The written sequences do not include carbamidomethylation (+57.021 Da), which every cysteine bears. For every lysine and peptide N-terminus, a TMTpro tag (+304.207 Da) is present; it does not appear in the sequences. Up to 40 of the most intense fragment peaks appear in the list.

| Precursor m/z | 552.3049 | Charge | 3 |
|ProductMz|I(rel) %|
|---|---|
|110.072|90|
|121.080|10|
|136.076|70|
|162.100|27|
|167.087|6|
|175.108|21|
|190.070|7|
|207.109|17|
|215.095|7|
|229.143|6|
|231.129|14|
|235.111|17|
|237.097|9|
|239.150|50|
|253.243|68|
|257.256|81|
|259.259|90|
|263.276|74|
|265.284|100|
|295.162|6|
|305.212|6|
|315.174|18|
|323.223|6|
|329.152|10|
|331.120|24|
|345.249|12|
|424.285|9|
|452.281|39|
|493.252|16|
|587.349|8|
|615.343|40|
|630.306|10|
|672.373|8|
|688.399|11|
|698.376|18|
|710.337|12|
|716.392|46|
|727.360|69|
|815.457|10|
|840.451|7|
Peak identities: {"y4": 493.252, "y5 +H": 630.306, "y6 +P": 727.360, "y7 +I": 840.451, "b1 +F": 452.281, "b2 +Y": 615.343, "b3 +T": 716.392, "b4 +V": 815.457, "y6-NH3": 710.337, "b3-H2O": 698.376, "a1": 424.285, "a2": 587.349, "a3": 688.399, "imm(H)": 110.072, "imm(Y)": 136.076, "whole tag": 305.212}
Plausible peptides:
1) FYTVIPHNFGR (prob. 99%)
Molecular formula: C73[13C]7H116N18[15N]2O18; Calculated monoisotopic mass: 1653.8952 Da; Error: -1.4 ppm; Bonds covered: 7 of 10; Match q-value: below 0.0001; Measured neutral mass: 1653.893 Da; Residues whose order the peaks leave open: N8-R11

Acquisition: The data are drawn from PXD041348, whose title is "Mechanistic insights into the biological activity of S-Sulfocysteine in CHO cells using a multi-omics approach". Material from Cricetulus griseus was analysed. Conditions of this sample: run type: fraction series; strain: CHO-K1 GS; material: cells; extract: tryptic peptides, high pH reversed-phase fraction; fraction: fraction 4. Protein cleavage by trypsin. Acquired on timsTOF Pro.